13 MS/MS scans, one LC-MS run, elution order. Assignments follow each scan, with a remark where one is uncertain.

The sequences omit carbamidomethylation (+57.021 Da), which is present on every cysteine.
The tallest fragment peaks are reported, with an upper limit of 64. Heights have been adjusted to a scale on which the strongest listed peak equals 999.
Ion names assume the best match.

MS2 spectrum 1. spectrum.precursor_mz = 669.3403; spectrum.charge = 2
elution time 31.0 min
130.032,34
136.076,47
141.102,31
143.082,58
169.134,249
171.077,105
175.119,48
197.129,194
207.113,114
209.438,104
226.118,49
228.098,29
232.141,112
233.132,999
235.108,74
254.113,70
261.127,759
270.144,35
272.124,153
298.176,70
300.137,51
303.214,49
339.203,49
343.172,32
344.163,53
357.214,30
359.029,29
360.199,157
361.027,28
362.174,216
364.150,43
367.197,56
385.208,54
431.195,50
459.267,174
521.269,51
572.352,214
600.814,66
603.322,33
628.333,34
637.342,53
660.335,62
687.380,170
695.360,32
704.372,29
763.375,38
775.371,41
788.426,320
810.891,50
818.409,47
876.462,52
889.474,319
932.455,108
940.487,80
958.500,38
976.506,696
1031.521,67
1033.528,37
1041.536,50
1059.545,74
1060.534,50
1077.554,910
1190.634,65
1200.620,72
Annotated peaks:
- y1, 175.119
- b2-CH4SO, 197.129
- y2, 232.141
- a2, 233.132
- b2, 261.127
- b3-CH4SO, 298.176
- y3-NH3, 343.172
- b3-H2O, 344.163
- y3, 360.199
- b3, 362.174
- b4-CH4SO, 385.208
- b4-H2O, 431.195
- y4, 459.267
- y5, 572.352
- prec-CH4SO++, 637.342
- prec-H2O++, 660.335
- y6, 687.380
- y7, 788.426
- y8, 889.474
- y9-H2O, 958.500
- y9, 976.506
- y10-H2O, 1059.545
- y10-NH3, 1060.534
- y10, 1077.554
- y11, 1190.634
Assignment: M(+15.99)LTSTTDIVQGR
Est. probability: 0.99
Precursor mass error: +0.3 ppm; Share of listed intensity explained: 71%; Protein's organism: Synechocystis sp.; Precursor neutral mass: 1336.666 Da

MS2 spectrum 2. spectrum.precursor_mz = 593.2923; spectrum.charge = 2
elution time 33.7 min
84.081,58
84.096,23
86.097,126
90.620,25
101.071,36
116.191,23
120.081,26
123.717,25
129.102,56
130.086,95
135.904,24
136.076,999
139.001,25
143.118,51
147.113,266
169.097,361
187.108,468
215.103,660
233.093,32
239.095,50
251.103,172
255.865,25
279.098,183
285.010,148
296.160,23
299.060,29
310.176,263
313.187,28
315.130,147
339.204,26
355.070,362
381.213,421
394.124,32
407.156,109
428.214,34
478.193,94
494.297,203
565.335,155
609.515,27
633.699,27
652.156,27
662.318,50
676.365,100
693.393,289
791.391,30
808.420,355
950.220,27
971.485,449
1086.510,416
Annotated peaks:
- immonium K-NH3, 84.081
- immonium L/I, 86.097
- immonium Q, 101.071
- y1-H2O, 129.102
- y1-NH3, 130.086
- immonium Y, 136.076
- y1, 147.113
- a2, 187.108
- b2, 215.103
- internal DY-CO, 251.103
- internal DY, 279.098
- y2, 310.176
- internal QAI, 313.187
- internal DQA, 315.130
- y3, 381.213
- internal DYD, 394.124
- internal YDQ, 407.156
- internal DQAI, 428.214
- internal YDQA, 478.193
- y4, 494.297
- y5, 565.335
- y6-NH3, 676.365
- y6, 693.393
- y7-NH3, 791.391
- y7, 808.420
- y8, 971.485
- y9, 1086.510
Assignment: VDYDQAIAYK
Est. probability: 0.99
Precursor mass error: -1.1 ppm; Share of listed intensity explained: 81%; Protein's organism: Synechocystis sp.; Precursor neutral mass: 1184.570 Da

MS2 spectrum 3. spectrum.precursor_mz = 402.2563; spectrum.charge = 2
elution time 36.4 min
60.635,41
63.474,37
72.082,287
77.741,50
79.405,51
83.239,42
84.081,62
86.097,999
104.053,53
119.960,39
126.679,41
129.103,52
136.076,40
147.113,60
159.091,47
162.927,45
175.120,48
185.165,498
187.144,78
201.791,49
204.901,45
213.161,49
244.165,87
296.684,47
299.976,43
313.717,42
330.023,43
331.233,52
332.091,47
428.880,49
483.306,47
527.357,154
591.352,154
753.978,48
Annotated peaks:
- immonium V, 72.082
- immonium K-NH3, 84.081
- immonium L/I, 86.097
- immonium M, 104.053
- y1-H2O, 129.103
- y1, 147.113
- a2, 185.165
- b2, 213.161
- y3, 331.233
- y5-CH4SO, 527.357
- y5, 591.352
Assignment: LVM(+15.99)LLAK
Est. probability: 0.80
Precursor neutral mass: 802.498 Da

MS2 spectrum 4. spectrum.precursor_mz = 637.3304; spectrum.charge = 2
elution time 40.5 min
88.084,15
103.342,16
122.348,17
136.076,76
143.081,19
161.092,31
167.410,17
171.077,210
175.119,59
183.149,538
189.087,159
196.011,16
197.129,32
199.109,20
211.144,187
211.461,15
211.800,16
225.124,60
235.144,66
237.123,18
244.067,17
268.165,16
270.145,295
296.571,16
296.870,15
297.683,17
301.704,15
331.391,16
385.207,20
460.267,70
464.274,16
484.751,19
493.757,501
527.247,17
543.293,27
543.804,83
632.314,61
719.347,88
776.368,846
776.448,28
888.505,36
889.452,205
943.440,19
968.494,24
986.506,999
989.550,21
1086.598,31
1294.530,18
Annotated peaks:
- a2, 161.092
- b2-H2O, 171.077
- y1, 175.119
- internal PI-CO, 183.149
- b2, 189.087
- internal VP, 197.129
- internal PI, 211.144
- internal PIG, 268.165
- b3-H2O, 270.145
- b4, 385.207
- y3, 460.267
- y9-H2O++, 484.751
- y9++, 493.757
- internal PIGSGD, 527.247
- y10++, 543.293
- y5, 632.314
- y6, 719.347
- y7, 776.368
- y8, 889.452
- y9-H2O, 968.494
- y9, 986.506
Assignment: STVPIGSGDWVR
Est. probability: 0.99
Precursor mass error: -0.0 ppm; Share of listed intensity explained: 86%; Protein's organism: Synechocystis sp.; Precursor neutral mass: 1272.646 Da

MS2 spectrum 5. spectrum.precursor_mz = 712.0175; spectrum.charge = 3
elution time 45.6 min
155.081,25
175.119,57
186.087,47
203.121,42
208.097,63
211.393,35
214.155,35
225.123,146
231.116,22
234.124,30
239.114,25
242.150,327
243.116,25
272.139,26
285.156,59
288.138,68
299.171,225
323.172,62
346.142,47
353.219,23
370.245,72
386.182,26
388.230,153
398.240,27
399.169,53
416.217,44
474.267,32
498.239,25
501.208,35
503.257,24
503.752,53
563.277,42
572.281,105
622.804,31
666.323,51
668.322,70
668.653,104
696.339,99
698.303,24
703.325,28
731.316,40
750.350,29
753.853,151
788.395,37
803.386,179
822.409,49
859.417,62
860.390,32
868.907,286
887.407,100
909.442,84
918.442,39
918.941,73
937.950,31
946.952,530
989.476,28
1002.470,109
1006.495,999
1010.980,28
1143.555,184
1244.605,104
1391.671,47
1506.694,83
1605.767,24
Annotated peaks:
- y1, 175.119
- internal QG, 186.087
- internal VM-CO, 203.121
- a2, 214.155
- b2-NH3, 225.123
- internal VM, 231.116
- internal TH, 239.114
- b2, 242.150
- internal QGV, 285.156
- internal GVM, 288.138
- b3, 299.171
- internal MVD, 346.142
- a4, 370.245
- internal FTH, 386.182
- y3, 388.230
- b4, 398.240
- internal DFTH, 501.208
- y4, 503.257
- y9++, 503.752
- y10-H2O++, 563.277
- y10++, 572.281
- y11++, 622.804
- y5, 666.323
- y12++, 696.339
- y13++, 753.853
- y14++, 803.386
- y7, 822.409
- y15-NH3++, 860.390
- y15++, 868.907
- y8, 909.442
- y16++, 918.442
- y16++ isotope, 918.941
- y17-H2O++, 937.950
- y17++, 946.952
- y9-NH3, 989.476
- y18-NH3++, 1002.470
- y9, 1006.495
- y18++, 1010.980
- y10, 1143.555
- y11, 1244.605
- y12, 1391.671
- y13, 1506.694
- y14, 1605.767
Assignment: IQGVMVDFTHPSGVYDNVR
Est. probability: 0.99
Precursor mass error: -0.3 ppm; Share of listed intensity explained: 84%; Protein's organism: Synechocystis sp.; Precursor neutral mass: 2133.031 Da

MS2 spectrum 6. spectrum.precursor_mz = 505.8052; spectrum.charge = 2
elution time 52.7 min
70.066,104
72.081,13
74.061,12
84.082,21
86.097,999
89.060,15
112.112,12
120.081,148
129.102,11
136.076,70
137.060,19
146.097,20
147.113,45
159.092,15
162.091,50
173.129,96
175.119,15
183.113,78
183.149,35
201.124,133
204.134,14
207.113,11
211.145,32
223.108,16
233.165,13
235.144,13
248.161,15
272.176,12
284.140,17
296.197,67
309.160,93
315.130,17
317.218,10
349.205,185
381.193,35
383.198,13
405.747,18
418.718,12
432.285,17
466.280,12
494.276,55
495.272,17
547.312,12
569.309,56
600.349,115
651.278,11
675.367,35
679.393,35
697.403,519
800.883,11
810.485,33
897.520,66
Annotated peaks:
- immonium P, 70.066
- immonium K-NH3, 84.082
- immonium L/I, 86.097
- y1-H2O, 129.102
- y1, 147.113
- immonium W, 159.092
- a2, 173.129
- b2-H2O, 183.113
- internal LP-CO, 183.149
- b2, 201.124
- y2, 204.134
- internal LP, 211.145
- internal PW, 284.140
- b3-H2O, 296.197
- y3, 317.218
- y6++, 349.205
- internal PPW, 381.193
- y7++, 405.747
- internal LPPW, 494.276
- y5, 600.349
- y6, 697.403
- y7, 810.485
- y8, 897.520
Assignment: ISLPPWIGK
Est. probability: 0.99
Precursor mass error: -0.2 ppm; Share of listed intensity explained: 77%; Protein's organism: Synechocystis sp.; Precursor neutral mass: 1009.596 Da

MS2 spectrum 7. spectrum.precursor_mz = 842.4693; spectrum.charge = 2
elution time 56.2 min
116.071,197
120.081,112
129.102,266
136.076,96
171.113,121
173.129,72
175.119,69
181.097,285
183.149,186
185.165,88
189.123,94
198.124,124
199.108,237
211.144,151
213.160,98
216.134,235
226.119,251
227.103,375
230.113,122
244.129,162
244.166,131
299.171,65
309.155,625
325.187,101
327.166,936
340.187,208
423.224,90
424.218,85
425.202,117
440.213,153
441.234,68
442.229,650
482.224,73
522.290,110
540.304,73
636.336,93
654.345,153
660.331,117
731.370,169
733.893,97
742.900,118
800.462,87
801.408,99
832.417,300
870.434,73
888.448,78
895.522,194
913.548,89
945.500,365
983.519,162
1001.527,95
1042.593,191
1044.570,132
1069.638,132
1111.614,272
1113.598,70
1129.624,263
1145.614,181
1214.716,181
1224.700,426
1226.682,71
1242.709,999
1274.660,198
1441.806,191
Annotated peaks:
- y1, 116.071
- immonium F, 120.081
- internal PT-CO, 171.113
- internal PT-H2O, 181.097
- internal LP-CO, 183.149
- internal PT, 199.108
- internal LP, 211.144
- y2-H2O, 226.119
- y2-NH3, 227.103
- internal TQ, 230.113
- y2, 244.129
- internal PVQ, 325.187
- y3-H2O, 327.166
- y4-H2O, 424.218
- y4-NH3, 425.202
- internal PVQD, 440.213
- y4, 442.229
- internal PVQDTI, 654.345
- b8, 895.522
- b9, 1042.593
- b10-H2O, 1111.614
- b10, 1129.624
- a11, 1214.716
- b11-H2O, 1224.700
- b11, 1242.709
Assignment: KLPVQDTIFSLPTQP
Est. probability: 0.90
Precursor mass error: -0.2 ppm; Share of listed intensity explained: 56%; Protein's organism: Synechocystis sp.; Precursor neutral mass: 1682.924 Da
Probable co-eluting peptide: IQGSDLGVIAQEAILR/2 at m/z 841.98, with y1 175.119, b3 299.171, y7 800.462, y8 913.548, y10 1069.638, y14 1441.806

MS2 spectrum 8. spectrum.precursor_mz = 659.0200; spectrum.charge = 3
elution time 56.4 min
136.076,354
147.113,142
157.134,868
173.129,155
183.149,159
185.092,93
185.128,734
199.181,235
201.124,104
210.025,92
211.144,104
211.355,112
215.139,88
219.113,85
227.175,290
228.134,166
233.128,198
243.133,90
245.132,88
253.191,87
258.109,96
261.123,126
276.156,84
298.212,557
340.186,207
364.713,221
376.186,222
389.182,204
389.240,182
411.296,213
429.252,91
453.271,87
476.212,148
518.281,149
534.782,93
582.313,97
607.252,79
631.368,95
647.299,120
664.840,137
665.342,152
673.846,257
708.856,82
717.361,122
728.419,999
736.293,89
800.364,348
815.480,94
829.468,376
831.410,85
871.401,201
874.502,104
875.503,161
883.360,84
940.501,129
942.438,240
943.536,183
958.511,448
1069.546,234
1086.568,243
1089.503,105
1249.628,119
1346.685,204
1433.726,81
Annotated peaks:
- immonium Y, 136.076
- y1, 147.113
- a2, 157.134
- internal PI-CO, 183.149
- internal SP, 185.092
- b2, 185.128
- internal II-CO, 199.181
- internal PI, 211.144
- internal IE-CO, 215.139
- internal II, 227.175
- internal PY-CO, 233.128
- internal IE, 243.133
- internal LM, 245.132
- internal QE, 258.109
- internal PY, 261.123
- y2, 276.156
- b3, 298.212
- internal PIE, 340.186
- y6++, 364.713
- internal PYQ, 389.182
- y3, 389.240
- b4, 411.296
- internal PIEL, 453.271
- internal SPYQ, 476.212
- y4, 518.281
- y9-H2O++, 534.782
- internal PIELE, 582.313
- y5, 631.368
- y11-H2O++, 664.840
- y11-H2O++ isotope, 665.342
- y11++, 673.846
- y12++, 717.361
- y6, 728.419
- y7, 829.468
- y8-H2O, 940.501
- y8, 958.511
- y9-NH3, 1069.546
- y9, 1086.568
- y10, 1249.628
- y11, 1346.685
- y12, 1433.726
Assignment: AIILMSPYQETPIELEK
Est. probability: 0.99
Precursor mass error: -0.1 ppm; Share of listed intensity explained: 75%; Protein's organism: Synechocystis sp.; Precursor neutral mass: 1974.038 Da

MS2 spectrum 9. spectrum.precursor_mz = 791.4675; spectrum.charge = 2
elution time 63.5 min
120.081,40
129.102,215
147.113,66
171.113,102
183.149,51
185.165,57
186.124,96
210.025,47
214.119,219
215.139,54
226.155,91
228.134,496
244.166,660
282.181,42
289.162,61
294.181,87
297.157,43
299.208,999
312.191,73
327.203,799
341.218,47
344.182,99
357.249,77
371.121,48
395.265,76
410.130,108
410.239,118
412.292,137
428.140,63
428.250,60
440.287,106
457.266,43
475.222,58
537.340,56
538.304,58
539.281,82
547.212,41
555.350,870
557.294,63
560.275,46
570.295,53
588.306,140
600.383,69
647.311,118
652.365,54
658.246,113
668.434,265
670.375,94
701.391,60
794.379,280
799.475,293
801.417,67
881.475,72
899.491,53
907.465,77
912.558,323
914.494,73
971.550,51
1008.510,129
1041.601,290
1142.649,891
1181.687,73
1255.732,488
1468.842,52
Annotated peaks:
- y1-H2O, 129.102
- y1, 147.113
- b2, 171.113
- internal GGV, 214.119
- internal IT, 215.139
- y2-H2O, 226.155
- b3, 228.134
- y2, 244.166
- internal LPT-H2O, 294.181
- a4, 299.208
- internal LPT, 312.191
- b4, 327.203
- internal ITE, 344.182
- y3, 357.249
- a5, 412.292
- b5, 440.287
- internal ITEL, 457.266
- internal TELM, 475.222
- y5-H2O, 537.340
- y5, 555.350
- b7-H2O, 652.365
- y6, 668.434
- b7, 670.375
- y7, 799.475
- y8, 912.558
- b9, 914.494
- y9, 1041.601
- y10, 1142.649
- y11, 1255.732
- y14, 1468.842
Assignment: IGGVITELMLPTLPK
Est. probability: 0.99
Precursor mass error: -0.4 ppm; Share of listed intensity explained: 76%; Protein's organism: Synechocystis sp.; Precursor neutral mass: 1580.920 Da

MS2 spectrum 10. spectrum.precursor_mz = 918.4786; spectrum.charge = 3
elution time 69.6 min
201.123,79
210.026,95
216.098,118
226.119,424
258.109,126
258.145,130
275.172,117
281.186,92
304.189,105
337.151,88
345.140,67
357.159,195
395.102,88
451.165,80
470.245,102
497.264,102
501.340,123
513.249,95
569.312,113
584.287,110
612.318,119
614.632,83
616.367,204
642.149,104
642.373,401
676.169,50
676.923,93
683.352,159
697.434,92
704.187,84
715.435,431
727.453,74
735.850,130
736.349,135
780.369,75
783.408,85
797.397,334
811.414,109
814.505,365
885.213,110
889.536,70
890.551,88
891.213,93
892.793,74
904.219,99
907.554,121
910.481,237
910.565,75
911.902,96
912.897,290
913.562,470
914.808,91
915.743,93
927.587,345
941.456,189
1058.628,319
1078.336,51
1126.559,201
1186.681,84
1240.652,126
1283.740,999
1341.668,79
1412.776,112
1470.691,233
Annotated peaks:
- internal SQ, 216.098
- internal PQ, 226.119
- internal QE, 258.109
- y2-NH3, 258.145
- y2, 275.172
- internal SQE, 345.140
- internal PQM, 357.159
- internal PQML, 470.245
- y4, 501.340
- internal PACAL, 513.249
- internal PQMLV, 569.312
- internal PACALA, 584.287
- b6, 612.318
- y5, 616.367
- y11++, 642.373
- b7, 683.352
- y6, 715.435
- b8-NH3, 780.369
- b8, 797.397
- y7, 814.505
- b9, 910.481
- y8-NH3, 910.565
- y8, 927.587
- y9, 1058.628
- b11, 1126.559
- y10, 1186.681
- y11, 1283.740
- y12, 1412.776
- b14, 1470.691
Assignment: VPACALANLTDSQEPQMLVVDLLQK
Est. probability: 0.99
Precursor mass error: +0.0 ppm; Share of listed intensity explained: 62%; Protein's organism: Synechocystis sp.; Precursor neutral mass: 2752.414 Da

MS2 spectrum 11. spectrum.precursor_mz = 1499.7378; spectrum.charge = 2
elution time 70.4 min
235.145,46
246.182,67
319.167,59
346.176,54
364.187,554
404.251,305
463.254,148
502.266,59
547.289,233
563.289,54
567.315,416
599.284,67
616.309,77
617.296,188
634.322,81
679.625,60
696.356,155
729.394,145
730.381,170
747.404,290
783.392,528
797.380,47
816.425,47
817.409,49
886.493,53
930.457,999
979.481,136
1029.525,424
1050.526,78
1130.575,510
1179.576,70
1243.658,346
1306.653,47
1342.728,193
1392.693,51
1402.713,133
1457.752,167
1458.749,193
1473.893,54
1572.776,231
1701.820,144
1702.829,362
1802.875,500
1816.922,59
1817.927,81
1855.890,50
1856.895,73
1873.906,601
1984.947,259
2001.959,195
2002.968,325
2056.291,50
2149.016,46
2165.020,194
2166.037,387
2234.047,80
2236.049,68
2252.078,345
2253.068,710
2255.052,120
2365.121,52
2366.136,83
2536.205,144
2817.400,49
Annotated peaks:
- y2, 246.182
- b3-H2O, 346.176
- b3, 364.187
- y4, 404.251
- b4, 463.254
- b5-H2O, 502.266
- y5, 567.315
- b6-H2O, 616.309
- b6-NH3, 617.296
- b6, 634.322
- y6, 696.356
- b7-NH3, 730.381
- b7, 747.404
- y7, 783.392
- b8-H2O, 816.425
- b8-NH3, 817.409
- y8, 930.457
- b9-H2O, 979.481
- y9, 1029.525
- y10, 1130.575
- b11-NH3, 1179.576
- y11, 1243.658
- y12, 1342.728
- y13, 1457.752
- y13 isotope, 1458.749
- y14, 1572.776
- y15, 1701.820
- y16, 1802.875
- y17-H2O, 1855.890
- y17-NH3, 1856.895
- y17, 1873.906
- y18-NH3, 1984.947
- y18, 2001.959
- y18 isotope, 2002.968
- y19, 2165.020
- y19 isotope, 2166.037
- y20-H2O, 2234.047
- y20, 2252.078
- y20 isotope, 2253.068
- y21, 2365.121
- y21 isotope, 2366.136
- y23, 2536.205
Assignment: SIYVGNLSYQATEDDVLTVFSEYGTVK
Est. probability: 0.99
Precursor mass error: +3.8 ppm; Share of listed intensity explained: 84%; Protein's organism: Synechocystis sp.; Precursor neutral mass: 2997.461 Da

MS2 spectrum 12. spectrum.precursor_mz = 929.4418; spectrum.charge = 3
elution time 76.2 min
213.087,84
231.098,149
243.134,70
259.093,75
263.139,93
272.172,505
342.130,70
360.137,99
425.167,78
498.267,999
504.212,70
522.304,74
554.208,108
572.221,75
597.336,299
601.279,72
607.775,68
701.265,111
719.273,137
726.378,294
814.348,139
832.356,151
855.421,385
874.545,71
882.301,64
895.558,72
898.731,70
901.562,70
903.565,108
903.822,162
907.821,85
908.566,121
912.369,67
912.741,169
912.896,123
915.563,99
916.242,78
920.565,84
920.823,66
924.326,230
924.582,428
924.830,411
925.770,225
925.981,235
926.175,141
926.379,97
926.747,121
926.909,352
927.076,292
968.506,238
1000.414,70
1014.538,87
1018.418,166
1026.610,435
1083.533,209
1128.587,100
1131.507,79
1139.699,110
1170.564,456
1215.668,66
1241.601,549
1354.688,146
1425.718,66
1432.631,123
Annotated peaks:
- b2-H2O, 213.087
- b2, 231.098
- internal EI, 243.134
- internal EE, 259.093
- y2, 272.172
- b3-H2O, 342.130
- b3, 360.137
- y4, 498.267
- b5-H2O, 572.221
- y5, 597.336
- b6-H2O, 701.265
- b6, 719.273
- y6, 726.378
- b7-H2O, 814.348
- b7, 832.356
- y7, 855.421
- y8, 968.506
- b9-H2O, 1000.414
- b9, 1018.418
- y9, 1083.533
- b10, 1131.507
- y10, 1170.564
- y11, 1241.601
- y12, 1354.688
- y13, 1425.718
- b13, 1432.631
Assignment: ETETEEIGEITEAIASDLEEVPEPR
Est. probability: 0.99
Precursor mass error: +0.2 ppm; Share of listed intensity explained: 52%; Protein's organism: Synechocystis sp.; Precursor neutral mass: 2785.304 Da

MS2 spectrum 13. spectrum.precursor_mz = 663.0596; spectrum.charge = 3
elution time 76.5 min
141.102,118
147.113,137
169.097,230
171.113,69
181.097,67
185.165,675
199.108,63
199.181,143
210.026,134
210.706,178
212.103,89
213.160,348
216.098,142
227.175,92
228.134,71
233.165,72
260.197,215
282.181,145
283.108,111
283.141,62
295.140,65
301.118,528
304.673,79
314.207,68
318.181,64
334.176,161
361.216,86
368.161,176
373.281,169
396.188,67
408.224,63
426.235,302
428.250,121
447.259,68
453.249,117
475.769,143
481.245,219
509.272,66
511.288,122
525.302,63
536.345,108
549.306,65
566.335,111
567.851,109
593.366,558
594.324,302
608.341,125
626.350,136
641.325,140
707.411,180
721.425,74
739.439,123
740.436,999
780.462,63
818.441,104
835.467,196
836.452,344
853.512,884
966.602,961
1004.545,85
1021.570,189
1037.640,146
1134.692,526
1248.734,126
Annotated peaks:
- internal PA-CO, 141.102
- y1, 147.113
- internal PA, 169.097
- internal PT-CO, 171.113
- internal PT-H2O, 181.097
- a2, 185.165
- internal PT, 199.108
- internal II-CO, 199.181
- internal NP, 212.103
- b2, 213.160
- internal TN, 216.098
- internal II, 227.175
- internal LN, 228.134
- y2, 260.197
- internal PAI, 282.181
- internal NPA, 283.141
- b3, 314.207
- internal IFG, 318.181
- internal GYL, 334.176
- internal FGY, 368.161
- y3, 373.281
- internal ITNP, 426.235
- b4, 428.250
- internal GYLL, 447.259
- internal IFGY, 481.245
- b5, 525.302
- y4, 536.345
- y10++, 567.851
- y5, 593.366
- internal PTLNPA, 594.324
- b6-H2O, 608.341
- b6, 626.350
- b7-H2O, 721.425
- b7, 739.439
- y6, 740.436
- y14++, 780.462
- b8-H2O, 835.467
- b8-NH3, 836.452
- y7, 853.512
- y8, 966.602
- b10-NH3, 1004.545
- b10, 1021.570
- y9, 1037.640
- y10, 1134.692
- y11, 1248.734
Assignment: VITNPTLNPAIIFGYLLK
Est. probability: 0.99
Precursor mass error: +0.8 ppm; Share of listed intensity explained: 81%; Protein's organism: Synechocystis sp.; Precursor neutral mass: 1986.157 Da

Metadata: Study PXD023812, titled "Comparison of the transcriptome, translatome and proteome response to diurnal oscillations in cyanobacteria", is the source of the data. Sample: Synechocystis sp. PCC 6803 substr. GT-I. Experimental condition: strain: PCC 6803 substrain GT-I; material: cells; medium: BG-11; setting: turbidostat photobioreactor, artificial day-night light regime, 7% CO2. Protease for the digest: trypsin. Measured on Q Exactive HF (HCD).